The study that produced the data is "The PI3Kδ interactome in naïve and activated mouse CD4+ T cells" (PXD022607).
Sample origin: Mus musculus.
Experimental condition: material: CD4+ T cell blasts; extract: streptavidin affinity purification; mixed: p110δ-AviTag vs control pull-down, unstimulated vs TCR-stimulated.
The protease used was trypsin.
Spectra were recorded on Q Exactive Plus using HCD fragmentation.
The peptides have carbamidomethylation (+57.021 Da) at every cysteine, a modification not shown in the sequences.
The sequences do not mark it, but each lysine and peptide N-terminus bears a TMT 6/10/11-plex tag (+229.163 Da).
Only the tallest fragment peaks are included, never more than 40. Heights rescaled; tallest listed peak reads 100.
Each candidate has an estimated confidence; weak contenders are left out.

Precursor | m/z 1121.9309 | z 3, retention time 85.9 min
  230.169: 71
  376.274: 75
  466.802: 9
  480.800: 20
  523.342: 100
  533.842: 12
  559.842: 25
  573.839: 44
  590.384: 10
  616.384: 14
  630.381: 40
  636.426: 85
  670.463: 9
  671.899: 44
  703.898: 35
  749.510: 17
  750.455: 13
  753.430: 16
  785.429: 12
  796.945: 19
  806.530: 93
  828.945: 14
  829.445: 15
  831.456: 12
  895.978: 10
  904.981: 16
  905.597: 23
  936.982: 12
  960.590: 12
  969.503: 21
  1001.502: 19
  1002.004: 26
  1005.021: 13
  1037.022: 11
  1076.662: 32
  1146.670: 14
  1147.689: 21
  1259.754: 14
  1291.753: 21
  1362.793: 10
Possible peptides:
#1 M[+31.9898]KPLWIM[+15.9949]YSSEEAGSAGNVGIIFK - strong, 90%
PTMs: dioxidation on M1 and oxidation on M7
Formula: C144[13C]12H246N31[15N]3O43S2
Intensity explained: 79%
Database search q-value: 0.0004
Measured neutral mass: 3362.771 Da
Residues the ladder does not order: M1-K2, P3-L4, S10-E11, G14-S15, G17-N18
Marked peaks: 376.274 y1, 523.342 y2, 636.426 y3, 749.510 y4, 806.530 y5, 905.597 y6, 1076.662 y8, 1147.689 y9, 1291.753 y11, 1362.793 y12, 750.455 b2, 960.590 b4, 480.800 b4++, 1146.670 b5, 573.839 b5++, 1259.754 b6, 630.381 b6++, 703.898 b7++, 785.429 b8++, 828.945 b9++, 936.982 b11++, 1001.502 b12++, 1037.022 b13++, 230.169 tag ion, 829.445 b9++ iso1, 1002.004 b12++ iso1